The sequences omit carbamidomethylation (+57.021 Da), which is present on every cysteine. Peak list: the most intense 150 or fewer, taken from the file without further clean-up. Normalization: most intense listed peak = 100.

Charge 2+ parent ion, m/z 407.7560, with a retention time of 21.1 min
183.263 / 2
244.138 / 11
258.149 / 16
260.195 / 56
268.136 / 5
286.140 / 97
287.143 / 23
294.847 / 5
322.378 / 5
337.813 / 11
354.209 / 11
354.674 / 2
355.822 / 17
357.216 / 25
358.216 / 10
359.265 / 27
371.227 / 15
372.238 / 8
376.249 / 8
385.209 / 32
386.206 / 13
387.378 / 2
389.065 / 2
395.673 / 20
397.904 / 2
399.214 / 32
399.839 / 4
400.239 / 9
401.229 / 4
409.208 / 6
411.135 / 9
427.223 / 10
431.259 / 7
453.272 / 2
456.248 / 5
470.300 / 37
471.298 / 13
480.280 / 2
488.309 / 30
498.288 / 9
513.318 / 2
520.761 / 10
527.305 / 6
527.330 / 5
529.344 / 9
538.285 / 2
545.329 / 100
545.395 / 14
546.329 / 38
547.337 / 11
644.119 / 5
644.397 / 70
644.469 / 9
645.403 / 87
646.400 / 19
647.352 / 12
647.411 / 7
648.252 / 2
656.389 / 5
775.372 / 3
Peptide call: GLVGEVIK
How sure: very strong, 99%
Molecular formula: C37H67N9O11; Monoisotopic mass: 813.4960 Da; Precursor error: +1.8 ppm; Matched intensity: 51%; Observed mass: 813.497 Da
Peak labels: 260.195 = y(2), 286.140 = internal VGE, 287.143 = internal VGE isotope, 359.265 = y(3), 385.209 = internal VGEV, 456.248 = b(5), 470.300 = y(4)-H2O, 488.309 = y(4), 545.329 = y(5), 546.329 = y(5) isotope, 547.337 = y(5) 2nd isotope, 644.397 = y(6)

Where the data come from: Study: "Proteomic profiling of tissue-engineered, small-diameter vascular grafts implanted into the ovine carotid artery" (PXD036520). Species sampled: Ovis aries. Digestion of the proteins employed trypsin. Instrument | timsTOF Pro.